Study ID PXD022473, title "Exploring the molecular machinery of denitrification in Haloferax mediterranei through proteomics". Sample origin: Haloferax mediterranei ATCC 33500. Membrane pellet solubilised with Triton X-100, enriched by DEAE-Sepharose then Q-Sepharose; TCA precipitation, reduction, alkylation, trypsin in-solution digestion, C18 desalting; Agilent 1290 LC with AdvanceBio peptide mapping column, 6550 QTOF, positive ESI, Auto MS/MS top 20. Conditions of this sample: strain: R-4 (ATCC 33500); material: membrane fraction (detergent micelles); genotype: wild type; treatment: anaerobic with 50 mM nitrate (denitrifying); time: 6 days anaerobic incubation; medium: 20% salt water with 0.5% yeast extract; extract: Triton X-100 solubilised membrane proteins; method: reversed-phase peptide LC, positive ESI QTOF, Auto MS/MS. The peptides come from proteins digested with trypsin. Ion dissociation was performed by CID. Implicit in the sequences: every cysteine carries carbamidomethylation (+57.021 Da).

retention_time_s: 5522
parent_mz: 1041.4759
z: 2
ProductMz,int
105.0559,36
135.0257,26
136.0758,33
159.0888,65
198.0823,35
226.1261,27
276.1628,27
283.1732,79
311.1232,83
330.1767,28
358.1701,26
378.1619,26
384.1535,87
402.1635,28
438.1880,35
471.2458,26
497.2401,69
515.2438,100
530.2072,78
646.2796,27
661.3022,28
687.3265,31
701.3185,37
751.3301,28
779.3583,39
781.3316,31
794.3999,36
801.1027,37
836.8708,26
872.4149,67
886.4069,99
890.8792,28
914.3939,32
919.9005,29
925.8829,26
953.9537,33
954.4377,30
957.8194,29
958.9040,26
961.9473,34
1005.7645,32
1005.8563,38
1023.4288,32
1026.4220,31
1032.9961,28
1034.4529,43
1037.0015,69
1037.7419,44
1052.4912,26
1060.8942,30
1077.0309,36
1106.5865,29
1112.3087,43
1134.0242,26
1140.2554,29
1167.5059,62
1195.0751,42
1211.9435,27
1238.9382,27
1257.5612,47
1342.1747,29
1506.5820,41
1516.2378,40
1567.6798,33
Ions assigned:
136.0758: imm(Y)
159.0888: imm(W)
311.1232: y(2)+
378.1619: internal DVY
384.1535: b(5)-H2O+
402.1635: b(5)+
515.2438: b(6)+
701.3185: b(7)+
779.3583: b(14)++
794.3999: y(6)+
836.8708: b(15)++
886.4069: b(16)++
1052.4912: y(8)+
1167.5059: y(9)+
1567.6798: y(12)+
Putative IDs:
1. GEGSAIWDVDEELRDVYE | 99%
Mods: none; Molecular formula: C90H132N22O35; Monoisotopic mass: 2080.9225 Da; Mass error: +7.1 ppm; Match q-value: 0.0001; Source protein: Glycosyl transferase (HFX_1581, I3R4X7); Location: 367-384; Order not fixed by the main ion series: G1-A5, D8-V9, L13-R14, Y17-E18